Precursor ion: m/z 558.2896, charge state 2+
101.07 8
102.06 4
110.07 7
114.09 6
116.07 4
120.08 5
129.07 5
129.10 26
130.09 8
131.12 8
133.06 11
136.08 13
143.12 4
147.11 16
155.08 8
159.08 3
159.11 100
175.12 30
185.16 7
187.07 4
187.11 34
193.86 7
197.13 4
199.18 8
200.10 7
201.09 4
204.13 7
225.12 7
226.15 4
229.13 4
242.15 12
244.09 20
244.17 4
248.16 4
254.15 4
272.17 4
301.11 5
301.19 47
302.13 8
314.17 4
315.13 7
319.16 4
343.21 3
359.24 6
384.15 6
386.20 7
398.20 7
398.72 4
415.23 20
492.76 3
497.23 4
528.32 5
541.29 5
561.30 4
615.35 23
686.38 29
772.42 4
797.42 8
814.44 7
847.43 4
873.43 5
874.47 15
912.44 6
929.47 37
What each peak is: 147.11 [y(1) +K]; 204.13 [y(2) +G]; 301.19 [y(3) +P]; 415.23 [y(4) +N]; 528.32 [y(5) +I]; 615.35 [y(6) +S]; 686.38 [y(7) +A]; 814.44 [y(8) +Q]; 929.47 [y(9) +D]; 187.11 [b(2) +SV]; 302.13 [b(3) +D]; 912.44 [b(9)]; 129.10 [y(1)-18]; 130.09 [y(1)-17]; 398.20 [y(4)-17]; 797.42 [y(8)-17]; 398.72 [y(8)-18^2]; 159.11 [a(2)]; 155.08 [internal-PG]; 159.08 [internal-AS]; 200.10 [internal-QA]; 244.09 [internal-DQ]; 315.13 [internal-DQA]; 386.20 [internal-ASIN]; 101.07 [imm Q]
Interpretation: SVDQASINPGK (prob. 0.99)
PTMs: none | Theoretical neutral mass: 1114.5619 Da | Explained intensity: 65% | Observed mass: 1114.565 Da | Residues the ladder does not order: S1-V2

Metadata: Source species: Homo sapiens. Sample conditions: material: saliva; clinical group: healthy; fraction: 4. MS2 fragmentation method: HCD.